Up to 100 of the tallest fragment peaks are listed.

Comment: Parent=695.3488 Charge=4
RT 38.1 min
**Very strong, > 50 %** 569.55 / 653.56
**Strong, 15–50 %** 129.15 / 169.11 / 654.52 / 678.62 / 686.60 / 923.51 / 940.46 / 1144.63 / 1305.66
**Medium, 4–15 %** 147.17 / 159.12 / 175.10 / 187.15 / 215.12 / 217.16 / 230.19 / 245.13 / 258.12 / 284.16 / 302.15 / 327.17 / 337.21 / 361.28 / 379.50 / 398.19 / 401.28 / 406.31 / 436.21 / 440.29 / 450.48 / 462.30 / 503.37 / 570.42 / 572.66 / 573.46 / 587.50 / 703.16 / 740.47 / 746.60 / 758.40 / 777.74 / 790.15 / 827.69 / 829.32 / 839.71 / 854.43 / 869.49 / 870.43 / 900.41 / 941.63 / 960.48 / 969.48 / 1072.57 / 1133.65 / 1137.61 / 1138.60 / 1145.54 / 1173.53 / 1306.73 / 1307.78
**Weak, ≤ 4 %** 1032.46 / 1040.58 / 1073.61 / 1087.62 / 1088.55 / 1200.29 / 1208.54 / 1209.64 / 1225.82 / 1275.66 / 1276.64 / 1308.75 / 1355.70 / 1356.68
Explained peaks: -
Proposed peptide: not identified
Observed mass: 2777.366 Da

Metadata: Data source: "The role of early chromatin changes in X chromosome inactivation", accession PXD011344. Taxon: Mus musculus. The sample: strain: TX1072 female embryonic stem cell line or derived clone; material: embryonic stem cell nuclear extract; extract: anti-FLAG immunoprecipitation, on-bead digest. The protease used was trypsin. Measured on Orbitrap Fusion (HCD). Low-resolution MS/MS; allow 0.5 m/z on fragment masses.